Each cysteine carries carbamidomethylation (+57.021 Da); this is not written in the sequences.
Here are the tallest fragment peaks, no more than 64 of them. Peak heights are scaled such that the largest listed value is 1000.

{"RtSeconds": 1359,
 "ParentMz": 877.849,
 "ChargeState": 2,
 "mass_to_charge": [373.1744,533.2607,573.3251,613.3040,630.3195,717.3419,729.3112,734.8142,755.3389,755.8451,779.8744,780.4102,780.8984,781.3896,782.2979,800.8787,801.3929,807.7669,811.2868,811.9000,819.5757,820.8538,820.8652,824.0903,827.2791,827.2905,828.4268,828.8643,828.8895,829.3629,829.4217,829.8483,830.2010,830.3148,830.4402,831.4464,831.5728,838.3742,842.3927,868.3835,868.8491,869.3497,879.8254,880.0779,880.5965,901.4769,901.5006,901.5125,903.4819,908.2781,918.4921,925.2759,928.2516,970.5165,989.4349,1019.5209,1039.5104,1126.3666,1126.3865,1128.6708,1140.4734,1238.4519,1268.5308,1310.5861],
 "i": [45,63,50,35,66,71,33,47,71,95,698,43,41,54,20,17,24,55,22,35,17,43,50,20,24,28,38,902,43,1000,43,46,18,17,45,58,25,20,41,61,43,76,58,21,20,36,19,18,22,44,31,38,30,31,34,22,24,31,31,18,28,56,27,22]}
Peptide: RASSDLSIAS(+79.97)S(+79.97)EEDK
Confidence: strong, 90%
Chemical formula: C63H109N19O35P2
Intensity explained: 50%
Cleavages seen: 5 of 14
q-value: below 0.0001
Observed mass: 1753.683 Da
Order taken from the database: R1-D5, S10-K15
Assigned peaks: 373.1744 -> y3-H2O+; 613.3040 -> b6-NH3+; 630.3195 -> b6+; 717.3419 -> b7+; 827.2791 -> y7-H3PO4+; 828.8643 -> prec-H3PO4++; 829.3629 -> prec-H3PO4++ isotope; 830.4402 -> b8+; 868.8491 -> prec-H2O++; 869.3497 -> prec-NH3++; 901.4769 -> b9+; 925.2759 -> y7+; 1140.4734 -> y10-H3PO4+; 1238.4519 -> y10+

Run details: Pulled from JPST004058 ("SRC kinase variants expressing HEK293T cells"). Source species: Homo sapiens. Recorded for this sample: strain: HEK293T; material: cell lysate; extract: TiO2 phosphopeptide enrichment; genotype: GFP only (control). For digestion, trypsin was used.